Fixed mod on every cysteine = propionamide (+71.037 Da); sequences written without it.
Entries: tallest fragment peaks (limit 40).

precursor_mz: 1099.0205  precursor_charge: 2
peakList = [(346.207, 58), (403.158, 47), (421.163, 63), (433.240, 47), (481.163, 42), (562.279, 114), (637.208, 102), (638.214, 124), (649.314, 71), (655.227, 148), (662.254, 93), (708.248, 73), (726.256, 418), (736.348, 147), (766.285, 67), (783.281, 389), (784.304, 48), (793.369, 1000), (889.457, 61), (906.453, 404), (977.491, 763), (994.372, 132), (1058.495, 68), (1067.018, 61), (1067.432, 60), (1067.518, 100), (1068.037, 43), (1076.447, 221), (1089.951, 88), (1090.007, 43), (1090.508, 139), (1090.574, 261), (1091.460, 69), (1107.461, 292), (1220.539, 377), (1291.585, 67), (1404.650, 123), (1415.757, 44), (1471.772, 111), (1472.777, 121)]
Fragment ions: 346.21 (y3 +AQK) | 433.24 (y4 +S) | 562.28 (y5 +E) | 649.31 (y6 +S) | 736.35 (y7 +S) | 793.37 (y8 +G) | 906.45 (y9 +I) | 977.49 (y10 +A) | 1090.57 (y11 +I) | 1471.77 (y15) | 655.23 (b5) | 726.26 (b6 +A) | 783.28 (b7 +G) | 994.37 (b9 +PN) | 1107.46 (b10 +L) | 1220.54 (b11 +I) | 1291.59 (b12 +A) | 1404.65 (b13 +I) | 637.21 (b5-H2O) | 708.25 (b6-H2O) | 1090.01 (precursor-H2O^2) | 1090.51 (precursor-NH3^2) | 1472.78 (y15 isotope)
Call: [Formyl]-SFCSMAGPNLIAIGSSESAQK (confidence 80%)
Neutral mass: 2196.026 Da

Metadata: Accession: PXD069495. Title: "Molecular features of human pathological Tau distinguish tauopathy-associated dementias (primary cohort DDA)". This sample is of Homo sapiens origin. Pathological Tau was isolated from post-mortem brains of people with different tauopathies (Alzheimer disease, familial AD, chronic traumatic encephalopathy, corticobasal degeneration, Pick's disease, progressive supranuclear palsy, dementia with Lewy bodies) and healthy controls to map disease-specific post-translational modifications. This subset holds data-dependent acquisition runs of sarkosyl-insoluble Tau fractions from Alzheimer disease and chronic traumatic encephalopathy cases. Cleaved with trypsin. Instrument for these spectra: timsTOF Pro.